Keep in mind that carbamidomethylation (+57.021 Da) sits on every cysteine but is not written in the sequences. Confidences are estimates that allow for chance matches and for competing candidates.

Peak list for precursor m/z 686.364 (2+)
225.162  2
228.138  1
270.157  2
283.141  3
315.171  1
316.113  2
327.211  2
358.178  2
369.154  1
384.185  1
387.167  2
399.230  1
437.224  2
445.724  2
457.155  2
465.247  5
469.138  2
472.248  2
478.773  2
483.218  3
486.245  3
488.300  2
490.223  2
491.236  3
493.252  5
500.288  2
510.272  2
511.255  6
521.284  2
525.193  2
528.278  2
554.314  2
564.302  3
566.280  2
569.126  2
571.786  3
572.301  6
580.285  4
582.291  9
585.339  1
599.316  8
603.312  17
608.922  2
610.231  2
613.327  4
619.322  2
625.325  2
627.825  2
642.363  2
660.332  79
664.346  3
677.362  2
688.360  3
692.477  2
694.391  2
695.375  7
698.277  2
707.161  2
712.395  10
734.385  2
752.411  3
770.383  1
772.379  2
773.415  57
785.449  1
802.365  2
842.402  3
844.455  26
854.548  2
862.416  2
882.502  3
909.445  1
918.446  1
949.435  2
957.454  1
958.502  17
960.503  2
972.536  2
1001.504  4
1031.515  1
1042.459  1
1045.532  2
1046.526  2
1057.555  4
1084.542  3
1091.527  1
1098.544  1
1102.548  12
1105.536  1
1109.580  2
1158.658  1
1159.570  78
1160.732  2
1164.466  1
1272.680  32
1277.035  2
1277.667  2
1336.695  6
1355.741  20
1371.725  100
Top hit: VLGGSNAIGLDEAR, probability 99%
Mods: none
Explained intensity: 69%
Observed mass: 1370.713 Da
Assigned peaks: 316.113 int. DEA, 358.178 y3-NH3, 490.223 y4, 510.272 b6-H2O, 511.255 b6-NH3, 528.278 b6, 571.786 y12-NH3^2, 580.285 y12^2, 582.291 b7-NH3, 599.316 b7, 603.312 y5, 627.825 y13-H2O^2, 660.332 y6, 677.362 prec-H2O^2, 694.391 b8-H2O, 695.375 b8-NH3, 712.395 b8, 773.415 y7, 844.455 y8, 882.502 b10, 958.502 y9, 1045.532 y10, 1046.526 y10 iso1, 1084.542 y11-H2O, 1102.548 y11, 1159.570 y12, 1371.725 prec

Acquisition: Biological source: Phytophthora nicotianae. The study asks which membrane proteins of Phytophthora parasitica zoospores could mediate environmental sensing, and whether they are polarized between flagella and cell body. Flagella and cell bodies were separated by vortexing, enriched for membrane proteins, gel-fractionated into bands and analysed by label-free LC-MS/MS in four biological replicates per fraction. Sample details: material: zoospore cell body membrane fraction; time: zoospore stage; medium: V8 liquid medium, then 2% water agar for 7 days, zoospores released in water; extract: membrane-enriched (Mem-PER), SDS-PAGE gel band in-gel tryptic digest. Digestion was done with trypsin. These spectra were measured on timsTOF Pro.